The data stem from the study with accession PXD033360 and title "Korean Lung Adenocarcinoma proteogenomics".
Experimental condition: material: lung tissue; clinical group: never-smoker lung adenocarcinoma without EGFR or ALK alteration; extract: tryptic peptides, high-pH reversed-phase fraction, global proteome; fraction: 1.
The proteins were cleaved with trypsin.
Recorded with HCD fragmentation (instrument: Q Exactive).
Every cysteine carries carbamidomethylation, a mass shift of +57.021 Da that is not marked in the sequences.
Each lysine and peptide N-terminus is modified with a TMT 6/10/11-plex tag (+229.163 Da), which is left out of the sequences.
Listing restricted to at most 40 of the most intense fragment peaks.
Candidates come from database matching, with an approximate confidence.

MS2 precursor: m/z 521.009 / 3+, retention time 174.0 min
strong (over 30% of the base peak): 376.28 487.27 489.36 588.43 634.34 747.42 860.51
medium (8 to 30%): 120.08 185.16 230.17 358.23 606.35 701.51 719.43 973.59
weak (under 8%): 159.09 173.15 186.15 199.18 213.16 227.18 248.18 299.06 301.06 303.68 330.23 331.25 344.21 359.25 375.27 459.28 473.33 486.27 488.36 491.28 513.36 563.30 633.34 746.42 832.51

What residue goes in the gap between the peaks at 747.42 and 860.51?
The match is leucine or isoleucine (L/I): gap 113.09, residue mass 113.08.

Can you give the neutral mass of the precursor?
1560.005 Da [(m/z − 1.00728) × 3].

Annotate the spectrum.
376.28 is y1 +K; 489.36 is y2 +I; 588.43 is y3 +V; 701.51 is y4 +L; 358.23 is b1 +Q; 487.27 is b2 +E; 634.34 is b3 +F; 747.42 is b4 +L; 860.51 is b5 +I; 973.59 is b6 +L; 359.25 is y1-NH3; 330.23 is a1; 459.28 is a2; 606.35 is a3; 832.51 is a5; 185.16 is int. LV-CO; 199.18 is int. LI-CO; 213.16 is int. LV; 227.18 is int. LI; 120.08 is imm(F); 230.17 is cleaved tag

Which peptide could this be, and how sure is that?
1. QEFLILVIK, 99%

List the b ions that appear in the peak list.
b1, b2, b3, b4, b5 and b6.

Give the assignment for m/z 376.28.
The peak at m/z 376.28 is y1: the last residue (K), charge 1+.